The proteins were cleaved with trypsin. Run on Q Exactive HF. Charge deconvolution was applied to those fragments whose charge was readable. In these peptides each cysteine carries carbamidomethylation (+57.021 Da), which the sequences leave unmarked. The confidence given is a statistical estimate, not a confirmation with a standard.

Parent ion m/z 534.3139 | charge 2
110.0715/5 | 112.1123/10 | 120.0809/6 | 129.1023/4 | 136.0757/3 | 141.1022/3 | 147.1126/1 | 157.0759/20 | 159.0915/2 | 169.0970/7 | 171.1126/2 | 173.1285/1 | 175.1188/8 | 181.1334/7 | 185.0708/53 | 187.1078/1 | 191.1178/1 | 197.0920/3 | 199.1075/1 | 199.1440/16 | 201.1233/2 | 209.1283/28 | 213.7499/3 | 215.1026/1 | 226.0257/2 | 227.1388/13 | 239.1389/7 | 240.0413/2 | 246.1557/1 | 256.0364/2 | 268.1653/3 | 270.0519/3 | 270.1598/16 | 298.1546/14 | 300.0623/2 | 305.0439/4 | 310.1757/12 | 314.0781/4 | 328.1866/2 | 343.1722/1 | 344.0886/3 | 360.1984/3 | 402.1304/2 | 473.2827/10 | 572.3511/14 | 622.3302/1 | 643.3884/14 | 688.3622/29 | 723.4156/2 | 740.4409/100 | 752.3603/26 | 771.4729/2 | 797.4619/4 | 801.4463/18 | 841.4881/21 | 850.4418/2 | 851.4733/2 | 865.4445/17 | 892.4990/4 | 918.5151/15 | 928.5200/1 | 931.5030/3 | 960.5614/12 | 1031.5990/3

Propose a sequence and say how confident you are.
1) [+26.0157]-LSTPAVINAR: 85%
2) something unlisted: 15%

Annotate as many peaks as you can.
112.1123 is a1, 141.1022 is PA-28 internal, 169.0970 is PA internal, 171.1126 is AV internal, 175.1188 is y1, 199.1075 is TP internal, 199.1440 is a2, 209.1283 is b2-18, 227.1388 is b2, 246.1557 is y2, 268.1653 is PAV internal, 310.1757 is b3-18, 328.1866 is b3, 343.1722 is y3-17, 360.1984 is y3, 473.2827 is y4, 572.3511 is y5, 643.3884 is y6, 723.4156 is y7-17, 740.4409 is y7, 841.4881 is y8, 928.5200 is y9

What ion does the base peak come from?
m/z 740.4409 is labelled y7, which refers to the last 7 residues (PAVINAR), charge 1+.

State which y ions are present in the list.
y1, y2, y3, y4, y5, y6, y7, y8 and y9.

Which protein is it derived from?
Anionic trypsin (Q29463, Bos taurus), residues 113 to 122.